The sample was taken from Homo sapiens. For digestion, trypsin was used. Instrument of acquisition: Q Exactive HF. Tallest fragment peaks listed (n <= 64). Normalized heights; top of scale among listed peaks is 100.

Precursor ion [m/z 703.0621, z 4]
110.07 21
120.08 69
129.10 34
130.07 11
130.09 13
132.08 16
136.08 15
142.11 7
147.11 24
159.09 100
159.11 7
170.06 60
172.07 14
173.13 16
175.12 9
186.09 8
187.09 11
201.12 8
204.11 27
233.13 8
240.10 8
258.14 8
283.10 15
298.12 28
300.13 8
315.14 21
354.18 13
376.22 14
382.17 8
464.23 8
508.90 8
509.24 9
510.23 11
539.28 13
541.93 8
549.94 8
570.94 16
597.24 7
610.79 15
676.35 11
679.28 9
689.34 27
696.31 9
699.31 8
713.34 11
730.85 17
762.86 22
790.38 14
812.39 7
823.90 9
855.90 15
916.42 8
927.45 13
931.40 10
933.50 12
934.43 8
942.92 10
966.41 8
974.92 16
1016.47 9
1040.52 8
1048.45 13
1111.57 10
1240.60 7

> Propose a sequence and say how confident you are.
* WQEGNVFSC[Trioxidation]SVM[Oxidation]HEALHNHYTQK: 90%

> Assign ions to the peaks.
147.11 = y1 | 376.22 = y3 | 539.28 = y4 | 676.35 = y5 | 790.38 = y6 | 927.45 = y7 | 464.23 = y7 2+ | 1111.57 = y9 | 1240.60 = y10 | 689.34 = y11 2+ | 762.86 = y12 2+ | 508.90 = y12 3+ | 812.39 = y13 2+ | 541.93 = y13 3+ | 855.90 = y14 2+ | 570.94 = y14 3+ | 931.40 = y15 2+ | 974.92 = y16 2+ | 1048.45 = y17 2+ | 699.31 = y17 3+ | 315.14 = b2 | 129.10 = y1-H2O | 130.09 = y1-NH3 | 258.14 = y2-NH3 | 730.85 = y12-CH4SO 2+ | 942.92 = y16-CH4SO 2+ | 966.41 = y16-NH3 2+ | 298.12 = b2-NH3 | 597.24 = b5-H2O | 696.31 = b6-H2O | 172.07 = internal GN | 110.07 = immonium H | 120.08 = immonium F | 136.08 = immonium Y | 159.09 = immonium W | 509.24 = y12 3+ 13C

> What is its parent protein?
Immunoglobulin heavy constant gamma 4 (IGHG4, P01861), residues 297 to 319.

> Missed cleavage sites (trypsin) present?
None.

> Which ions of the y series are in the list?
y1, y3, y4, y5, y6, y7, y9, y10, y11, y12, y13, y14, y15, y16 and y17.

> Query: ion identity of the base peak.
Identity of m/z 159.09: immonium W - the immonium ion of tryptophan.